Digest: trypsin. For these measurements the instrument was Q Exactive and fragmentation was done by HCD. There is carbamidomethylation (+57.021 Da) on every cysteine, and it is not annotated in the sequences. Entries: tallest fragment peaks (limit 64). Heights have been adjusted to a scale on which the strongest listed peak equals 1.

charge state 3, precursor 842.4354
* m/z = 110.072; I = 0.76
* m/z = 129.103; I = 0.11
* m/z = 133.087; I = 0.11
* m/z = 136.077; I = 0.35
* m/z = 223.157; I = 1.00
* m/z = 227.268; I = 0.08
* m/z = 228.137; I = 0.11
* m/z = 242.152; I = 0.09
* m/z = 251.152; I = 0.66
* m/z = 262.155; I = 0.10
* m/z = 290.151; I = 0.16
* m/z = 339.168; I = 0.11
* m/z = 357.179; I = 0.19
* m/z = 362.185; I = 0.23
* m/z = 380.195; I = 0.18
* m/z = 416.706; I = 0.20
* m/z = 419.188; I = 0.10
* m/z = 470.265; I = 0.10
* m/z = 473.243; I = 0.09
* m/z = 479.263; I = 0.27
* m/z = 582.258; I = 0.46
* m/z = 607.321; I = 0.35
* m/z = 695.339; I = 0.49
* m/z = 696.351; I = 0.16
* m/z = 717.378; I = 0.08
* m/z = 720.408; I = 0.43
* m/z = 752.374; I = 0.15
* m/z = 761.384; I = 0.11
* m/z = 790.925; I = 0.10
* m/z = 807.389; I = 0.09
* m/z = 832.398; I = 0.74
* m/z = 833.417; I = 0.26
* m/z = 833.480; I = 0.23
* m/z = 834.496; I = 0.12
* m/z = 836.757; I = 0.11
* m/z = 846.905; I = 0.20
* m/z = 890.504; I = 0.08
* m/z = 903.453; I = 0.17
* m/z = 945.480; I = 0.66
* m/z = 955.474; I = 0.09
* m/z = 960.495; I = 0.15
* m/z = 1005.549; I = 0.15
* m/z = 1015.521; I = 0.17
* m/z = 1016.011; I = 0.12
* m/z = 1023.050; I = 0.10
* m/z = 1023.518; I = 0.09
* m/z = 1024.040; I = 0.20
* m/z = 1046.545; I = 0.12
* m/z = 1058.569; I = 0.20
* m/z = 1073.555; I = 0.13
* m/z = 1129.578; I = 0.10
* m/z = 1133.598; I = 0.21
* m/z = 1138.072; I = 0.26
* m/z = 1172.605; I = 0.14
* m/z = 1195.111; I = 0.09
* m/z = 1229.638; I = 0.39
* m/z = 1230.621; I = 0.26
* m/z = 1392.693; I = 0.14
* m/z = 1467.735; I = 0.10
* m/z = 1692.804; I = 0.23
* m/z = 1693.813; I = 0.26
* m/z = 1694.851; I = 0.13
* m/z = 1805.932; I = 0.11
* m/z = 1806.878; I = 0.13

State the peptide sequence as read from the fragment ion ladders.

With a charge of 3+, the precursor at m/z 842.4354 amounts to 2524.284 Da as a neutral molecule.

Series: y; read from: C-terminus; start: water plus a proton (19.018):
y2 290.151: +271.133 = a gap (could be D + R, in either order)
y3 419.188: +129.037 = E
y4 582.258: +163.070 = Y
y5 695.339: +113.081 = L/I
y6 832.398: +137.059 = H
y7 945.480: +113.082 = L/I
y8 1058.569: +113.089 = L/I
y9 1172.605: +114.036 = N
y10 1229.638: +57.033 = G
y11 1392.693: +163.055 = Y
y(n) 1692.804: +300.111 = a gap (could be H + Y, or N + W, in either order)
From the last y ion to the whole peptide (MH+): 832.49 = an unresolved gap

We read the b series from the N-terminus, starting from a proton (1.007):
b2 251.152: +250.145 = a gap (could be H + L/I, in either order)
b3 380.195: +129.043 = E
b4 479.263: +99.068 = V
b5 607.321: +128.058 = Q
b6 720.408: +113.087 = L/I
b7 833.480: +113.072 = L/I
b8 890.504: +57.024 = G
b9 1005.549: +115.045 = D
b10 1133.598: +128.049 = Q
b(n) 1467.735: +334.137 = an unresolved gap

From these steps alone: [250.145 Da]EVQLLGDQYGNLLHLYE[271.133 Da]. L stands for leucine or isoleucine, which have the same mass.

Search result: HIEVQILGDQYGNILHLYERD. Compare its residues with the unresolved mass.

HI weighs 250.143, for the gap of 250.145.
RD weighs 271.128, for the gap of 271.133.
The peptide's calculated mass is 2524.271 Da.

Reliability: 99%
Peak labels: 290.15 -> y2 +RD; 419.19 -> y3 +E; 582.26 -> y4 +Y; 695.34 -> y5 +L; 832.40 -> y6 +H; 416.71 -> y6 2+; 945.48 -> y7 +L; 473.24 -> y7 2+; 1058.57 -> y8 +I; 1172.61 -> y9 +N; 1229.64 -> y10 +G; 1392.69 -> y11 +Y; 1692.80 -> y14 +GDQ; 846.91 -> y14 2+; 903.45 -> y15 2+ +L; 1073.56 -> y18 2+ +VQI; 1138.07 -> y19 2+ +E; 251.15 -> b2 +HI; 380.20 -> b3 +E; 479.26 -> b4 +V; 607.32 -> b5 +Q; 720.41 -> b6 +I; 833.48 -> b7 +L; 890.50 -> b8 +G; 1005.55 -> b9 +D; 1133.60 -> b10 +Q; 1467.74 -> b13 +YGN; 339.17 -> y5-H2O 2+; 752.37 -> y12-NH3 2+; 1015.52 -> y17-NH3 2+; 1129.58 -> y19-NH3 2+; 362.19 -> b3-H2O; 223.16 -> a2; 836.76 -> precursor-NH3 3+; 228.14 -> int(VQ); 242.15 -> int(QI); 357.18 -> int(EVQ); 470.27 -> int(IEVQ); 110.07 -> H immonium; 136.08 -> Y immonium; 1693.81 -> y14 M+1